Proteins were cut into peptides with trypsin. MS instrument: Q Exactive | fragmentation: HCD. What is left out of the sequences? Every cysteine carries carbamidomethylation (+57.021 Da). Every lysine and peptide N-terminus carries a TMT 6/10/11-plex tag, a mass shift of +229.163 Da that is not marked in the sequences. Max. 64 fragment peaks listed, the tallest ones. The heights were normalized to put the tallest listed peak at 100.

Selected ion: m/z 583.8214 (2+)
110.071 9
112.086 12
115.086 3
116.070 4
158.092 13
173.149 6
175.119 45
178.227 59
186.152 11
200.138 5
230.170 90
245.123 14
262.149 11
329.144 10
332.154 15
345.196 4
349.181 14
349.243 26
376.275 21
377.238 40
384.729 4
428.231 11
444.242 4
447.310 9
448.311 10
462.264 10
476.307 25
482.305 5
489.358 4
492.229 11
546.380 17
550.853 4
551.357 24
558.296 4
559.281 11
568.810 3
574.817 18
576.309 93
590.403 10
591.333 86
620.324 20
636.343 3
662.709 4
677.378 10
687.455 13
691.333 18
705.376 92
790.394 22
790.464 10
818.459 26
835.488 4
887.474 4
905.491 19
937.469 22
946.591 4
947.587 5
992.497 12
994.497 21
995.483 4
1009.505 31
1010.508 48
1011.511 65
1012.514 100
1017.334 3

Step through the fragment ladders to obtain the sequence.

The 2+ precursor ion, m/z 583.8214, has neutral mass 1165.628 Da.

Beginning at water plus a proton (19.018), read the y ions from the C-terminus:
y1 175.119: +156.101 = R
y2 262.149: +87.030 = S
y3 349.181: +87.032 = S
y4 462.264: +113.083 = L/I
y5 576.309: +114.045 = N
y6 691.333: +115.024 = D
Between the last y ion and the whole peptide (MH+): 475.30 = possibly F + V, after taking off the terminal +229.16

The b series is read from the N-terminus and starts from a proton (1.007):
b1 377.238: +376.231 = F with the terminal +229.16
b2 476.307: +99.069 = V
b3 591.333: +115.026 = D
b4 705.376: +114.043 = N
b5 818.459: +113.083 = L/I
b6 905.491: +87.032 = S
The whole peptide (MH+ - H2O) lies 243.13 above the last b ion, matching possibly R + S

This spectrum was matched to FVDNISSR, which has a computed mass of 1165.629 Da. These steps cannot tell L from I.

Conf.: 99%
Interpreted peaks: 112.086 [imm. R-NH3], 158.092 [y1-NH3], 175.119 [y1], 230.170 [whole tag], 245.123 [y2-NH3], 262.149 [y2], 329.144 [int(VDN)], 332.154 [y3-NH3], 349.181 [y3], 349.243 [a1], 377.238 [b1], 448.311 [a2], 462.264 [y4], 476.307 [b2], 558.296 [y5-H2O], 559.281 [y5-NH3], 574.817 [prec-H2O²⁺], 576.309 [y5], 591.333 [b3], 677.378 [a4], 691.333 [y6], 705.376 [b4], 790.464 [a5], 818.459 [b5], 887.474 [b6-H2O], 905.491 [b6]